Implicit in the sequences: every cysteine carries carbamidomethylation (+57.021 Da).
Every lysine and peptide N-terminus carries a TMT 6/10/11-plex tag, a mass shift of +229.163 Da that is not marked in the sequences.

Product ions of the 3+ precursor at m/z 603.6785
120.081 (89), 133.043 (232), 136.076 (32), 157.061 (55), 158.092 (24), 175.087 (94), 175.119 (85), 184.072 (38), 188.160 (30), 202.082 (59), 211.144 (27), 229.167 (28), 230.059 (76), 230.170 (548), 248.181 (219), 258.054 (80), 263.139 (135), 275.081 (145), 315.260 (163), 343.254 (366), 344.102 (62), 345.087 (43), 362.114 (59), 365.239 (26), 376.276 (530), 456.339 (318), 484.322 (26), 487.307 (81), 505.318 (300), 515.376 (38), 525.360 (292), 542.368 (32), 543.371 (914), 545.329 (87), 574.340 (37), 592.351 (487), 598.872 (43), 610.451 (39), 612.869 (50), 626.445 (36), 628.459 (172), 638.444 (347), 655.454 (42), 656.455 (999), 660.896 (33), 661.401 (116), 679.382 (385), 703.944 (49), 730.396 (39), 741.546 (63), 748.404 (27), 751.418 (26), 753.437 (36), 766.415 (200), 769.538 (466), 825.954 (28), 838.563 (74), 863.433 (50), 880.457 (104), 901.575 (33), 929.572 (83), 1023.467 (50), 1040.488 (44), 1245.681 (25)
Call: ILSLICNSSSEK
P(correct): 99%
Next best: none in contention
Mods: only the fixed ones
Elemental formula: C72[13C]8H139N17[15N]2O25S
Theoretical neutral mass: 1808.0119 Da
Error: +1.0 ppm
Backbone bonds with an ion: 11 of 11
From protein: Phospholipase A-2-activating protein (PLAA, Q9Y263)
Position in protein: 579-590
Protein's organism: Homo sapiens
Observed mass: 1808.014 Da
Fragment annotation:
133.043	imm C(cam)
184.072	int NS-18
202.082	int NS
230.170	tag ion
275.081	int CN
315.260	a1
343.254	b1
344.102	int CNS-18
362.114	int CNS
376.276	y1
456.339	b2
487.307	y2-18
505.318	y2
515.376	a3
525.360	b3-18
543.371	b3
574.340	y3-18
592.351	y3
628.459	a4
638.444	b4-18
656.455	b4
679.382	y4
741.546	a5
748.404	y5-18
766.415	y5
769.538	b5
863.433	y6-17
880.457	y6
901.575	a6
929.572	b6
1023.467	y7-17
1040.488	y7

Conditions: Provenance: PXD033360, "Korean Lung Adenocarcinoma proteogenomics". organism=Homo sapiens. Sample details: material: lung tissue; clinical group: never-smoker lung adenocarcinoma without EGFR or ALK alteration; extract: tryptic peptides, high-pH reversed-phase fraction, global proteome; fraction: 3. The proteins had been digested by trypsin. The fragmentation method was HCD, and the measurements were made on Q Exactive.